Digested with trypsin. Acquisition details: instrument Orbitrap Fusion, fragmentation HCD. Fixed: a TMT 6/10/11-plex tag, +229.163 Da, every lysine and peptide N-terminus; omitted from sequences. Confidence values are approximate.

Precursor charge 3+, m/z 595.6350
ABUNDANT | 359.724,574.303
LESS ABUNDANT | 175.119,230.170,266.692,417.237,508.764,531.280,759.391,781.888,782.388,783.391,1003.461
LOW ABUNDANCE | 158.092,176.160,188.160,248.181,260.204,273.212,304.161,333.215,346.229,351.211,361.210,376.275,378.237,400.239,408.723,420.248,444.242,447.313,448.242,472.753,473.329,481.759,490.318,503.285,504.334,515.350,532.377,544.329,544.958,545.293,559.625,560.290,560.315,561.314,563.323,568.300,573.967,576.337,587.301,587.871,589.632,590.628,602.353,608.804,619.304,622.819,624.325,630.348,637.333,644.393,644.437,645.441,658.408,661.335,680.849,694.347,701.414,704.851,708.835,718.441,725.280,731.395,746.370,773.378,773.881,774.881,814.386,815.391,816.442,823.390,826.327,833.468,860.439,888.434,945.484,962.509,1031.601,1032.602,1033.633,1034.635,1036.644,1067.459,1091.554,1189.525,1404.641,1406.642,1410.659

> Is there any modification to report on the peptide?
Yes, it carries oxidation on M3.

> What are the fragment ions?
[(158.092, "y1-NH3"), (175.119, "y1"), (230.170, "whole tag"), (266.692, "y2++"), (333.215, "a1"), (351.211, "y4-NH3++"), (359.724, "y4++"), (361.210, "b1"), (408.723, "y5-NH3++"), (417.237, "y5++"), (420.248, "a2"), (448.242, "b2"), (472.753, "y6-H2O++"), (481.759, "y6++"), (515.350, "y2-NH3"), (531.280, "b3-CH4SO"), (532.377, "y2"), (544.329, "internal-GEK"), (574.303, "p-CH4SO+++"), (587.301, "y8-NH3++"), (589.632, "p-H2O+++"), (630.348, "b4-CH4SO"), (644.393, "y3-NH3"), (694.347, "b4"), (701.414, "y4-NH3"), (718.441, "y4"), (759.391, "b5-CH4SO"), (816.442, "y5-NH3"), (823.390, "b5"), (833.468, "y5"), (888.434, "b6-CH4SO"), (945.484, "y6-NH3"), (962.509, "y6"), (1003.461, "b7-CH4SO"), (1067.459, "b7"), (1091.554, "y7"), (1189.525, "b9-CH4SO")]

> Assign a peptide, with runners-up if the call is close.
1) MSM[Oxidation]VEEDGEKR (highly likely, 95%)